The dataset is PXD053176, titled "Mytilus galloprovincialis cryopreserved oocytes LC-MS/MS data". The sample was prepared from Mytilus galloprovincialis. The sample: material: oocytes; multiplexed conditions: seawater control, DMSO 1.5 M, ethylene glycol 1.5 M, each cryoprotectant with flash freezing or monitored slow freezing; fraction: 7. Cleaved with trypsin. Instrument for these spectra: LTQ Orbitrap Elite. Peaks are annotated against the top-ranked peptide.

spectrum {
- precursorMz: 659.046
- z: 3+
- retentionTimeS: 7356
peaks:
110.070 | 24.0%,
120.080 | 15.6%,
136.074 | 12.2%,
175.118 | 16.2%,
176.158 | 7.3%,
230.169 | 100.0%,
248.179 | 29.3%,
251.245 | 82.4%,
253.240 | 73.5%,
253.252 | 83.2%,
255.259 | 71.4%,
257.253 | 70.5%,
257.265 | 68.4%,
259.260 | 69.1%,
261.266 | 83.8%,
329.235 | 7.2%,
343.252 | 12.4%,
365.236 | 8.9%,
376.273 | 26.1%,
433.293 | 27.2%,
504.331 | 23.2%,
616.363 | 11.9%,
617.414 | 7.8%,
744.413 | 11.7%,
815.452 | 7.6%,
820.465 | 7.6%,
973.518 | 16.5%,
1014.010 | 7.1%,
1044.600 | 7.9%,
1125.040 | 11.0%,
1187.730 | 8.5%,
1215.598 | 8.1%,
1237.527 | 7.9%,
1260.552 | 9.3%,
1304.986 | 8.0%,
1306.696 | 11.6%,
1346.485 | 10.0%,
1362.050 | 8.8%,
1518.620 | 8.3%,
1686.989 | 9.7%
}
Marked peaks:
376.273 → y1 +K(tmt)
433.293 → y2 +G
504.331 → y3 +A
617.414 → y4 +I
343.252 → b1 +(tmt)-I
616.363 → b3 +LC(cam)
744.413 → b4 +Q
815.452 → b5 +A
973.518 → b7 +TG
230.169 → intact tag
Putative IDs:
#1 (tmt)-ILC(cam)QATGVGGTAIAGK(tmt) (confidence 90%)
Modifications: a TMT 6/10/11-plex tag on the N-terminus, carbamidomethylation on C3 and a TMT 6/10/11-plex tag on K16; Formula: C80[13C]8H153N21[15N]2O25S; Intensity explained: 22%; Bonds covered: 9 of 15; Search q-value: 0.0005; From protein: Cytochrome c oxidase assembly protein COX11, mitochondrial (MGAL_10B058512, A0A8B6FTY4); Residues: 97-112; Taxon: Mytilus galloprovincialis; Order taken from the database: L2-C3, T6-G7, V8-A12